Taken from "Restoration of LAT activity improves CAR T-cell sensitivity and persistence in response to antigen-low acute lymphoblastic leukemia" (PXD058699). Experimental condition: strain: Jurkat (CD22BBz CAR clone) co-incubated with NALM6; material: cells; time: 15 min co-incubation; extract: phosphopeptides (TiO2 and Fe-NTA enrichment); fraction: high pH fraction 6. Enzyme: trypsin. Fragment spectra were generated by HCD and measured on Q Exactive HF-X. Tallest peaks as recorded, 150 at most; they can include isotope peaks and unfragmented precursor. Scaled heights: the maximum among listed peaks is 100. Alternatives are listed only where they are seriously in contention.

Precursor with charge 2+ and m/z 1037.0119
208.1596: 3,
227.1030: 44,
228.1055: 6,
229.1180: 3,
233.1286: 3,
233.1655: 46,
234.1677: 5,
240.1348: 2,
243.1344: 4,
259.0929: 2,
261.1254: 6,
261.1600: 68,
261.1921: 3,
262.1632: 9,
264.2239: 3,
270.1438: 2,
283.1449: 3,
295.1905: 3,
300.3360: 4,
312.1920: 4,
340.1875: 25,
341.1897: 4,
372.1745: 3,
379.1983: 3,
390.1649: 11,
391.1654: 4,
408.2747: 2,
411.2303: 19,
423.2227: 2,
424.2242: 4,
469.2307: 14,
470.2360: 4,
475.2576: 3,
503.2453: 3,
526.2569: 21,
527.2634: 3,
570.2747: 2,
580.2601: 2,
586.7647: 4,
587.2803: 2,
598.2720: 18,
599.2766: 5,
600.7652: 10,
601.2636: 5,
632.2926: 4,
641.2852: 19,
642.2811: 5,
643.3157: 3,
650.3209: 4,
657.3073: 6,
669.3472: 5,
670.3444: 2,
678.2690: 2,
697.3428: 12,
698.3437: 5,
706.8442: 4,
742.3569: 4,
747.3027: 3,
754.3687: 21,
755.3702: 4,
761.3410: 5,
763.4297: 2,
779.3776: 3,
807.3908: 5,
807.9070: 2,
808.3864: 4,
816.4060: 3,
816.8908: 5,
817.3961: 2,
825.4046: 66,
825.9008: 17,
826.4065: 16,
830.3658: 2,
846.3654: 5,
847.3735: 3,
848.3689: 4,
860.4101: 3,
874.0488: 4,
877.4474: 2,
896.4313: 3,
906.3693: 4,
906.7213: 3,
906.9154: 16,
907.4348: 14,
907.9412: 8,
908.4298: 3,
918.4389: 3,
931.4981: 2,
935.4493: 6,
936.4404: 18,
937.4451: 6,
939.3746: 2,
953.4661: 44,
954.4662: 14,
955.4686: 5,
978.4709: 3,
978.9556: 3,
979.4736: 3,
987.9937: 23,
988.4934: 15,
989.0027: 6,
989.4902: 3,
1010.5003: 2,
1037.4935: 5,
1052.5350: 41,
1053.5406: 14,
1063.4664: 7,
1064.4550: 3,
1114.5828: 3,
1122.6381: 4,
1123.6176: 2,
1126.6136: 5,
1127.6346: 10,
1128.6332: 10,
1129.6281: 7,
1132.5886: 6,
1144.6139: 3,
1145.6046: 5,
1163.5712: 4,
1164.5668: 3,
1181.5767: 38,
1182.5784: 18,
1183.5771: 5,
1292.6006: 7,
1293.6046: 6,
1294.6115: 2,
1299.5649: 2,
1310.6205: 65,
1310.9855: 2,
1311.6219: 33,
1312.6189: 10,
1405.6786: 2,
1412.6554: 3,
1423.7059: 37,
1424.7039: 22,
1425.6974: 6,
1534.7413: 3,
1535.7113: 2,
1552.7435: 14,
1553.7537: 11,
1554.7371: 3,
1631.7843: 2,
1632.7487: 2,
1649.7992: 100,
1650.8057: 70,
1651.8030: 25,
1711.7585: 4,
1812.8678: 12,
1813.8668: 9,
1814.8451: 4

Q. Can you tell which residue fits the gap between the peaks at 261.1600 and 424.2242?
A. Here the gap is 163.0642, a match for tyrosine (Y) with its residue mass of 163.0633.

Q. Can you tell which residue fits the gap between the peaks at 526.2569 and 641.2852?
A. The step is 115.0283; aspartate (D) has residue mass 115.0269 and matches it.

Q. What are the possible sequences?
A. IFYPEIEEVQALDDTER[+6.0201]
Reliability: 99%

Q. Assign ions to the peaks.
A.
227.1030	int. PE
228.1055	int. PE isotope
229.1180	int. EV
233.1286	int. YP-CO
233.1655	a2
234.1677	a2 isotope
243.1344	int. EI
259.0929	int. EE
261.1254	int. YP
261.1600	b2
262.1632	b2 isotope
340.1875	int. PEI
341.1897	int. PEI isotope
372.1745	int. EIE
390.1649	int. YPE
391.1654	int. YPE isotope
411.2303	y3
424.2242	b3
469.2307	int. PEIE
470.2360	int. PEIE isotope
526.2569	y4
527.2634	y4 isotope
598.2720	int. PEIEE
599.2766	int. PEIEE isotope
641.2852	y5
650.3209	b5
697.3428	int. PEIEEV
698.3437	int. PEIEEV isotope
754.3687	y6
755.3702	y6 isotope
807.3908	y7-H2O
816.4060	y14-H2O++
816.8908	y14-NH3++
817.3961	y14-NH3++ isotope
825.4046	y7
826.4065	y7 isotope
935.4493	y8-H2O
936.4404	y8-NH3
937.4451	y8-NH3 isotope
953.4661	y8
954.4662	y8 isotope
955.4686	y8 2nd isotope
1052.5350	y9
1053.5406	y9 isotope
1163.5712	y10-H2O
1164.5668	y10-H2O isotope
1181.5767	y10
1182.5784	y10 isotope
1183.5771	y10 2nd isotope
1292.6006	y11-H2O
1293.6046	y11-H2O isotope
1294.6115	y11-H2O 2nd isotope
1310.6205	y11
1311.6219	y11 isotope
1312.6189	y11 2nd isotope
1423.7059	y12
1424.7039	y12 isotope
1425.6974	y12 2nd isotope
1534.7413	y13-H2O
1535.7113	y13-NH3
1552.7435	y13
1553.7537	y13 isotope
1631.7843	y14-H2O
1649.7992	y14
1650.8057	y14 isotope
1651.8030	y14 2nd isotope
1812.8678	y15
1813.8668	y15 isotope

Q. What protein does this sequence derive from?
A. Deoxyuridine 5'-triphosphate nucleotidohydrolase, mitochondrial (DUT, P33316), residues 225 to 241.

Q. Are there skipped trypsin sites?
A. No missed cleavages.